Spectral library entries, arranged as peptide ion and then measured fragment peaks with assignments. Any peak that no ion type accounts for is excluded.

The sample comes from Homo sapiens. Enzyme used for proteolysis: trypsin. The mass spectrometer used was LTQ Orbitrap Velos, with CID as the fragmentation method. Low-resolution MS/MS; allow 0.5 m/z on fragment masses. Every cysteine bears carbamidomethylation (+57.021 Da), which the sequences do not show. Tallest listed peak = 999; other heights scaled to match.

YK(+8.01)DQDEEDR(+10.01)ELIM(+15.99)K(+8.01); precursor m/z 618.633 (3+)
534.48 146 y8++
543.34 134 b4+
564.54 441 y13+++
658.21 108 b5+
720.38 147 y11++ or b11++
777.87 999 y12++
846.08 119 y13++
Chance of being right: 99%

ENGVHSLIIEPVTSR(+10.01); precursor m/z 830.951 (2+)
519.15 217 b5-H2O+
537.15 75 b5+
551.19 84 y5-H2O+
569.24 999 y5+
570.21 229 y5+ isotope
606.14 211 b6-H2O+
698.30 456 y6+
699.20 105 y6+ isotope
719.30 279 b7-H2O+
737.36 134 b7+
766.66 82 y14++
850.35 133 b8+
924.48 864 y8+
925.47 456 y8+ isotope
963.36 163 b9+
964.42 108 b9+ isotope
1037.55 500 y9+
1038.47 203 y9+ isotope
1074.45 131 b10-H2O+
1092.54 82 b10+
1124.60 699 y10+
1125.57 400 y10+ isotope
1261.58 233 y11+
1262.52 161 y11+ isotope
Chance of being right: 99%

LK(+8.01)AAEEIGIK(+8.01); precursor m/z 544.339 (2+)
250.24 106 b2+
321.31 44 b3+
325.31 44 y3+
438.26 68 y4+
487.87 392 y9++
567.31 61 y5+
632.37 44 b6-H2O+
650.33 48 b6+
696.43 102 y6+
767.43 234 y7+
768.49 73 y7+ isotope
838.45 999 y8+
839.45 418 y8+ isotope
933.52 69 b9+
Chance of being right: 99%